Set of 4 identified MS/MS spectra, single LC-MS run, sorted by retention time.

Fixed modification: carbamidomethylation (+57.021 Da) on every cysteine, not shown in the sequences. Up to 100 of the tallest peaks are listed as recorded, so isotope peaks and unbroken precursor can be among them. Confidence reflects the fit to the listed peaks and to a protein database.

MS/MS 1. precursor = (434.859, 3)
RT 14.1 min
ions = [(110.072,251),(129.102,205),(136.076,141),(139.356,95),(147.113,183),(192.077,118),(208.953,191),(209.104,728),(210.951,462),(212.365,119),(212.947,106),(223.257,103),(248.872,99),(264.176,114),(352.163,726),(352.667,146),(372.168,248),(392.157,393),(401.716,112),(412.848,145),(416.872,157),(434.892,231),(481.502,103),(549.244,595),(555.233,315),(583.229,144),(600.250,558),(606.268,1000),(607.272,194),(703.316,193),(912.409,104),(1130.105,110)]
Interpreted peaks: 147.113 (y(1)), 549.244 (y(6)), 606.268 (y(7)), 703.316 (y(8)), 352.163 (y(8)(2+)), 209.104 (b(2)), 372.168 (b(3)), 600.250 (b(6)), 129.102 (y(1)-H2O), 583.229 (b(6)-NH3), 392.157 (int. YGGN), 110.072 (H immonium), 136.076 (Y immonium), 352.667 (y(8)(2+) isotope), 607.272 (y(7) isotope)
Peptide: AHYGGNPGGGCGAK (strong, 90%)
Matched intensity: 68%

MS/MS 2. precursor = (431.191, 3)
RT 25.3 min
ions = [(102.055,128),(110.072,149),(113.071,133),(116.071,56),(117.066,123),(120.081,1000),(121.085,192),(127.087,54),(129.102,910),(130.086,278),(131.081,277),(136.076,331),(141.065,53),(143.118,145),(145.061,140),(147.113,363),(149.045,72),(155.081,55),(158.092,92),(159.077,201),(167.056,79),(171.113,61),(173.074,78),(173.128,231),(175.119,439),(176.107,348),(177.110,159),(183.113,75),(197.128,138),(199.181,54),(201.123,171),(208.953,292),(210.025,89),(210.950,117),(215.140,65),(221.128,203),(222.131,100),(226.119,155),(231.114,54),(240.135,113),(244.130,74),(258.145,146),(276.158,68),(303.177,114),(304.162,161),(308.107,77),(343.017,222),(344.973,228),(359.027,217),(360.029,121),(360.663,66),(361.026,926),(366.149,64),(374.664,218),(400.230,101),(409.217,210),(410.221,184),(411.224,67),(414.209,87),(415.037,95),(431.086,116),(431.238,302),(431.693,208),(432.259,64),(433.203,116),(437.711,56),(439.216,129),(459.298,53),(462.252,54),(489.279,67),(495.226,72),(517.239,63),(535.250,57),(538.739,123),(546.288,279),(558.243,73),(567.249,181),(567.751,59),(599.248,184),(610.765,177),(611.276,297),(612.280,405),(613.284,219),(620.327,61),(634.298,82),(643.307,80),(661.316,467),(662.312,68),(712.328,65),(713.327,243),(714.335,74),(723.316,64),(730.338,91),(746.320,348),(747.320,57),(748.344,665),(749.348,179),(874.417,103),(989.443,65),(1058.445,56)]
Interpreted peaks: 147.113 (y(1)), 276.158 (y(2)), 439.216 (y(3)), 599.248 (y(4)), 746.320 (y(5)), 874.417 (y(6)), 437.711 (y(6)(2+)), 989.443 (y(7)), 495.226 (y(7)(2+)), 538.739 (y(8)(2+)), 567.249 (y(9)(2+)), 610.765 (y(10)(2+)), 159.077 (b(2)), 129.102 (y(1)-H2O), 130.086 (y(1)-NH3), 258.145 (y(2)-H2O), 1058.445 (y(8)-H2O), 558.243 (y(9)-H2O(2+)), 141.065 (b(2)-H2O), 131.081 (a(2)), 102.055 (E immonium), 120.081 (F immonium), 136.076 (Y immonium), 121.085 (F immonium isotope), 567.751 (y(9)(2+) isotope), 747.320 (y(5) isotope)
Peptide: ASGSDKFCYEK (very strong, 99%)
Matched intensity: 32%

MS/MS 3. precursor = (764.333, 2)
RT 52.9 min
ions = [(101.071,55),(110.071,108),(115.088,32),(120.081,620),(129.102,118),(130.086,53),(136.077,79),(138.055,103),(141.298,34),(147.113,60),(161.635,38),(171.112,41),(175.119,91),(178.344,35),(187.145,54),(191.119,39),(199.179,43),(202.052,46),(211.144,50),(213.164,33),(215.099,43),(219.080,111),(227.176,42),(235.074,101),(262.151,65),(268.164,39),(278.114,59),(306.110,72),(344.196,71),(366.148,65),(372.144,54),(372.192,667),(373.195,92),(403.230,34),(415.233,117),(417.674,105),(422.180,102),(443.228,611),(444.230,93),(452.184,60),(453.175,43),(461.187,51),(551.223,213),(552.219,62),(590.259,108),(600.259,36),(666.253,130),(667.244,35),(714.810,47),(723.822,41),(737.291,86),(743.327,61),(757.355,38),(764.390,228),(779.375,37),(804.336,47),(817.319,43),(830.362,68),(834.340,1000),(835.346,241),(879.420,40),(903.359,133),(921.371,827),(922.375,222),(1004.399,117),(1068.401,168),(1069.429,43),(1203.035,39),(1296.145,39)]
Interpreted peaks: 175.119 (y(1)), 262.151 (y(2)), 422.180 (y(3)), 551.223 (y(4)), 666.253 (y(5)), 737.291 (y(6)), 834.340 (y(7)), 417.674 (y(7)(2+)), 921.371 (y(8)), 461.187 (y(8)(2+)), 1068.401 (y(9)), 817.319 (y(7)-NH3), 903.359 (y(8)-H2O), 452.184 (y(8)-H2O(2+)), 372.192 (b(3)-NH3), 443.228 (b(4)-NH3), 590.259 (b(5)-NH3), 101.071 (a(1)), 219.080 (int. AM(ox)), 235.074 (int. M(ox)S), 306.110 (int. AM(ox)S), 366.148 (int. FAM(ox)), 120.081 (F immonium), 373.195 (b(3)-NH3 isotope), 444.230 (b(4)-NH3 isotope), 835.346 (y(7) isotope), 922.375 (y(8) isotope)
Peptide: QLFAM(ox)SPADECSR (very strong, 99%)
Matched intensity: 71%

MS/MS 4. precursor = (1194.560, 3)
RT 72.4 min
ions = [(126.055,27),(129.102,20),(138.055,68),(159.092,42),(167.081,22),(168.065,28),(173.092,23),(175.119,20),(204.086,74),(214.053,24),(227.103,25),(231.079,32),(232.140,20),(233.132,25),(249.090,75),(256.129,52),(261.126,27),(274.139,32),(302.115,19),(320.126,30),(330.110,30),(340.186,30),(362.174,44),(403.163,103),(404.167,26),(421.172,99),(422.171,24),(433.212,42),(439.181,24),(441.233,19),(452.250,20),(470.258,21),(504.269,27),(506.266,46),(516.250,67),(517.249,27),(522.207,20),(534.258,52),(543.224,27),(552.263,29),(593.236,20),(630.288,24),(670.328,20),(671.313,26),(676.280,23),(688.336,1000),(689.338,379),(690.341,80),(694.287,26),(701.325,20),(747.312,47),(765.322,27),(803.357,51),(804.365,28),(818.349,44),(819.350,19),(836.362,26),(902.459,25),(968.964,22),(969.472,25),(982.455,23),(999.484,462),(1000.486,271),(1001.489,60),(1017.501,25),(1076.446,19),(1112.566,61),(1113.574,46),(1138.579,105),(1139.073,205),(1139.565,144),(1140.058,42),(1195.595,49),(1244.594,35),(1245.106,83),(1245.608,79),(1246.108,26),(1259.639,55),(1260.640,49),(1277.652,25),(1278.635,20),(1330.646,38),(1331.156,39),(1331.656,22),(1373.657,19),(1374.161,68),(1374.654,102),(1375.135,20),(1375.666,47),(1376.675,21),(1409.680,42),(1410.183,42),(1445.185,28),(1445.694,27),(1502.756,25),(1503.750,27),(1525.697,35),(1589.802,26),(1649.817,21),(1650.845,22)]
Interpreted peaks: 175.119 (y(1)), 232.140 (y(2)), 433.212 (y(4)), 688.336 (y(7)), 803.357 (y(8)), 999.484 (y(10)), 1112.566 (y(11)), 1259.639 (y(12)), 1502.756 (y(14)), 1649.817 (y(15)), 968.964 (y(17)(2+)), 1138.579 (y(20)(2+)), 1244.594 (y(22)(2+)), 1373.657 (y(25)(2+)), 173.092 (b(2)), 274.139 (b(3)), 421.172 (b(4)), 534.258 (b(5)), 694.287 (b(6)), 765.322 (b(7)), 836.362 (b(8)), 670.328 (y(7)-H2O), 671.313 (y(7)-NH3), 982.455 (y(10)-NH3), 256.129 (b(3)-H2O), 403.163 (b(4)-H2O), 470.258 (b(5)-CH4SO), 516.250 (b(5)-H2O), 630.288 (b(6)-CH4SO), 676.280 (b(6)-H2O), 701.325 (b(7)-CH4SO), 747.312 (b(7)-H2O), 818.349 (b(8)-H2O), 1076.446 (b(11)-H2O), 506.266 (a(5)), 227.103 (int. PE), 231.079 (int. TM(ox)-H2O), 233.132 (int. M(ox)L-CO), 249.090 (int. TM(ox)), 261.126 (int. M(ox)L), 302.115 (int. ATM(ox)-H2O), 320.126 (int. ATM(ox)), 340.186 (int. PEI), 362.174 (int. TM(ox)L), 439.181 (int. PDPE), 441.233 (int. PEIT), 522.207 (int. TM(ox)LC), 552.263 (int. PDPEI), 159.092 (W immonium), 404.167 (b(4)-H2O isotope), 422.171 (b(4) isotope), 517.249 (b(5)-H2O isotope), 689.338 (y(7) isotope), 690.341 (y(7) 2nd isotope), 804.365 (y(8) isotope), 819.350 (b(8)-H2O isotope), 969.472 (y(17)(2+) isotope), 1000.486 (y(10) isotope), 1001.489 (y(10) 2nd isotope), 1113.574 (y(11) isotope), 1139.073 (y(20)(2+) isotope), 1139.565 (y(20)(2+) 2nd isotope), 1140.058 (y(20)(2+) 3rd isotope), 1245.106 (y(22)(2+) isotope), 1245.608 (y(22)(2+) 2nd isotope), 1246.108 (y(22)(2+) 3rd isotope), 1260.640 (y(12) isotope), 1503.750 (y(14) isotope)
Peptide: TATM(ox)LCAASGNPDPEITWFKDFLPVDPSASNGR (very strong, 99%)
Matched intensity: 81%

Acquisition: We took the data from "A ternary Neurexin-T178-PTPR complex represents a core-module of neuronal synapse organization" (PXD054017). The study's record names Mus musculus and Rattus norvegicus. The proteins had been digested by trypsin.